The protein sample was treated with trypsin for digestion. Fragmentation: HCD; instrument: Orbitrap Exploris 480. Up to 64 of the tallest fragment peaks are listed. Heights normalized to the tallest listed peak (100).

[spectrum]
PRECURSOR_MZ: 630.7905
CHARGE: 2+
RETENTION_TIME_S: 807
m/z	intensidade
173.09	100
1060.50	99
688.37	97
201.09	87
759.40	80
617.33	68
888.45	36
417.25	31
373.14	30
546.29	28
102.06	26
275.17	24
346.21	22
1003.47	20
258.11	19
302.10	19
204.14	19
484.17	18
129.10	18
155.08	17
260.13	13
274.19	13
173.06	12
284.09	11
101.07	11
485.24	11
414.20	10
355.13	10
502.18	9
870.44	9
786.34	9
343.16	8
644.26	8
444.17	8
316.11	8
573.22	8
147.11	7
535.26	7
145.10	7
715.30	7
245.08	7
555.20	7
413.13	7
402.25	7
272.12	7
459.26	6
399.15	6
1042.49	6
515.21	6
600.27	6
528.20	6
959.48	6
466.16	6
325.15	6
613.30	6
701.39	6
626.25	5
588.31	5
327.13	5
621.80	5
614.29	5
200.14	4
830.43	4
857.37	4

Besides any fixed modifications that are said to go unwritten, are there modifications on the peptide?
None.

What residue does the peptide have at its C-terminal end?
It is lysine (K).

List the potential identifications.
AEGDEAAAEAAAGK
Chance of being right: 99%
Could also be: none found

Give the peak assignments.
a2 at 173.09 | y12 at 1060.50 | y8 at 688.37 | b2 at 201.09 | y9 at 759.40 | y7 at 617.33 | y10 at 888.45 | y5 at 417.25 | b4 at 373.14 | y6 at 546.29 | E immonium at 102.06 | y3 at 275.17 | y4 at 346.21 | y11 at 1003.47 | b3 at 258.11 | internal EGD at 302.10 | y2 at 204.14 | b5-H2O at 484.17 | y1-H2O at 129.10 | internal GD at 173.06 | internal EGD-H2O at 284.09 | b4-H2O at 355.13 | b5 at 502.18 | y10-H2O at 870.44 | internal EAAA at 343.16 | b7 at 644.26 | internal DEA at 316.11 | b6 at 573.22 | y1 at 147.11 | internal DE at 245.08 | b6-H2O at 555.20 | internal EAA at 272.12 | y12-H2O at 1042.49 | b7-H2O at 626.25

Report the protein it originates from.
DUF4019 domain-containing protein (C3Y92_18095, A0A4P6HPM7, Solidesulfovibrio carbinolicus), residues 23 to 36.

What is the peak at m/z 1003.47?
The identity of the m/z 1003.47 peak is y11: the last 11 residues (DEAAAEAAAGK), charge 1+.

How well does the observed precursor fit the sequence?
We calculate m/z 630.7888, so the error is +2.8 ppm.

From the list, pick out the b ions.
b2, b3, b4, b5, b6 and b7.